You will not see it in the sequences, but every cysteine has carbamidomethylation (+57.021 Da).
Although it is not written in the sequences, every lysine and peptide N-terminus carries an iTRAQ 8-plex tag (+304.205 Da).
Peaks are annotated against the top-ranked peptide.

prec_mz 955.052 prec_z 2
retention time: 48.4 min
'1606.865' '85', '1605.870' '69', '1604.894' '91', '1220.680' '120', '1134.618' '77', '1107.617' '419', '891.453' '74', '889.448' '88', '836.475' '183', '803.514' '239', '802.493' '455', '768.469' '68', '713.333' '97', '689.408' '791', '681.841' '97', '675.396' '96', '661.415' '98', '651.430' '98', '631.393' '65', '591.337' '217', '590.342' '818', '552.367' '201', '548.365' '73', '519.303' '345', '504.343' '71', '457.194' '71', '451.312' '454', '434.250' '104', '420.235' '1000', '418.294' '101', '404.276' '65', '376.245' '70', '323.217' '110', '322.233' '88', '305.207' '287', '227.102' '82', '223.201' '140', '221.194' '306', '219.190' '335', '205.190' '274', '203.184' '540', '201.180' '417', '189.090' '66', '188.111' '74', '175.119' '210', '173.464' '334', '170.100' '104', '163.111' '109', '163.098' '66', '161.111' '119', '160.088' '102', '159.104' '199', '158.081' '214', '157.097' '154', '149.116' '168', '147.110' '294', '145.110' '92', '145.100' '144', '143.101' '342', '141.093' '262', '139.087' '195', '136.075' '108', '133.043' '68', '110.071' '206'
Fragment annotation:
451.312  y1 +K
552.367  y2 +T
651.430  y3 +V
1107.617  y7
1220.680  y8 +L
420.235  b1 +D
519.303  b2 +V
590.342  b3 +A
689.408  b4 +V
802.493  b5 +L
661.415  a4
Best match: DVAVLPETEVTK
Posterior probability: 0.99
Elemental formula: C71[13C]14H145N19[15N]2O27
Calculated monoisotopic mass: 1908.1029 Da
Matched intensity: 37%
Backbone bonds with an ion: 8 of 11
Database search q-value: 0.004
Measured neutral mass: 1908.089 Da
Order taken from the database: P6-E9

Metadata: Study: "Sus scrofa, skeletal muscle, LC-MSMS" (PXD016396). The sample originates from Sus scrofa domesticus. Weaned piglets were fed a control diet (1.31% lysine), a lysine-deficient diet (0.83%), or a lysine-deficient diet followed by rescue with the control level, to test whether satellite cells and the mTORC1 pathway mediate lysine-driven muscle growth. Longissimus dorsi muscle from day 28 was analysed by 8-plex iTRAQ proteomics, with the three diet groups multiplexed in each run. Proteolytic enzyme: trypsin. Instrument: Orbitrap Fusion, HCD.